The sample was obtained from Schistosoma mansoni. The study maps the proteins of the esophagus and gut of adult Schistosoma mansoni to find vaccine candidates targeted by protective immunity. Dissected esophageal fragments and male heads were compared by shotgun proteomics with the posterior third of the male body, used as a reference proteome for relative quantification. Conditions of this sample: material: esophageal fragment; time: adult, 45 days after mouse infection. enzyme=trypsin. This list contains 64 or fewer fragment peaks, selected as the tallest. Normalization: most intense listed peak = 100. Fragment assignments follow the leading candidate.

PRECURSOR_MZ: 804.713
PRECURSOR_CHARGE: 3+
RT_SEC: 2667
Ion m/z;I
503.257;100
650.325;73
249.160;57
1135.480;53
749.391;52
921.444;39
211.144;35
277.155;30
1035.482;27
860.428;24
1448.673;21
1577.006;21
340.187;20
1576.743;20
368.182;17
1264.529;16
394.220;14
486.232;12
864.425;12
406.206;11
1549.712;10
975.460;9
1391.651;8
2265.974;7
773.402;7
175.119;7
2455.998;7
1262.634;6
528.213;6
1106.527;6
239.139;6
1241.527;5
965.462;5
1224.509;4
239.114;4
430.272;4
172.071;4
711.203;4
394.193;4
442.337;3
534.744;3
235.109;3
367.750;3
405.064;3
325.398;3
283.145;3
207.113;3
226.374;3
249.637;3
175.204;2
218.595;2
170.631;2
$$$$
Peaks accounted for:
y_1 +R: 175.119
y_4 +SSG: 406.206
y_5 +P: 503.257
y_6 +F: 650.325
y_7 +V: 749.391
y_8 +D: 864.425
y_9 +G: 921.444
y_10 +N: 1035.482
y_11 +A: 1106.527
y_14 +PTS: 1391.651
y_15 +G: 1448.673
y_16 +T: 1549.712
b_2 +IY: 277.155
y_5-NH3: 486.232
a_2: 249.160
int(NG): 172.071
int(TH): 239.114
Top candidate: IYFNSTHTGPTSANGDVFPSSGR (0.99)
Modified residues: none
Elemental formula: C105H154N30O36
Calculated monoisotopic mass: 2411.1142 Da
Bond coverage: 13 of 22
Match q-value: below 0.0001